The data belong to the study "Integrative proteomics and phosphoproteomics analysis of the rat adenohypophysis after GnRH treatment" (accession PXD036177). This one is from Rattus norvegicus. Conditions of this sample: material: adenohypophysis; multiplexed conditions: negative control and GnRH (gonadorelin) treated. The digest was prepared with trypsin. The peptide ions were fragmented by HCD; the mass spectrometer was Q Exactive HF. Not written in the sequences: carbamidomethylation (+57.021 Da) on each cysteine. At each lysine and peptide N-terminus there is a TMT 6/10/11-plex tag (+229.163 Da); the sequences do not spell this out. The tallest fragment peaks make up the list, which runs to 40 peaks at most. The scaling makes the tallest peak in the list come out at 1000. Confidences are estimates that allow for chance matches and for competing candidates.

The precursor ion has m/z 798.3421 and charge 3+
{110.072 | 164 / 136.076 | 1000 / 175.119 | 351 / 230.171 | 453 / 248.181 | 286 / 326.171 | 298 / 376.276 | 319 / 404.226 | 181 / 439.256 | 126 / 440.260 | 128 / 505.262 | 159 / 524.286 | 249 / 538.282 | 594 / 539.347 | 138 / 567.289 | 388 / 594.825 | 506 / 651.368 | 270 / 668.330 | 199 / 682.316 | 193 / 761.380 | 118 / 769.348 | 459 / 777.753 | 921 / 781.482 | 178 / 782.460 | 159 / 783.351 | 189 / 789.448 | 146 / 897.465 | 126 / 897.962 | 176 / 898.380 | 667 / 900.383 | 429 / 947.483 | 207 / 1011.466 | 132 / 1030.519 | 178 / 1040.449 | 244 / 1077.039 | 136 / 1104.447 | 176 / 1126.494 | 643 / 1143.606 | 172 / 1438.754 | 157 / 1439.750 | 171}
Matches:
1. SMGYDDLDYGM(+15.99)MSDYGTAR | 85%
Molecular formula: C97[13C]4H150N23[15N]O37S3
Theoretical neutral mass: 2391.9860 Da
Share of listed intensity explained: 50%
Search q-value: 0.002
Source protein: Catenin delta 1 (Ctnnd1, A0ABK0LIE1)
Residues: 288-306
Organism: Rattus norvegicus
Precursor neutral mass: 2392.004 Da
Stretches of unproven order: S1-G3, G10-M11, G16-A18
Assignments: y1 175.12, y4 404.23, y5 567.29, y6 682.32, y7 769.35, y8 900.38, y10 1104.45, b3 505.26, b4 668.33, b5 783.35, b6 898.38, b7 1011.47, b8 1126.49, y10-CH4SO 1040.45, imm(Y) 136.08, whole tag 230.17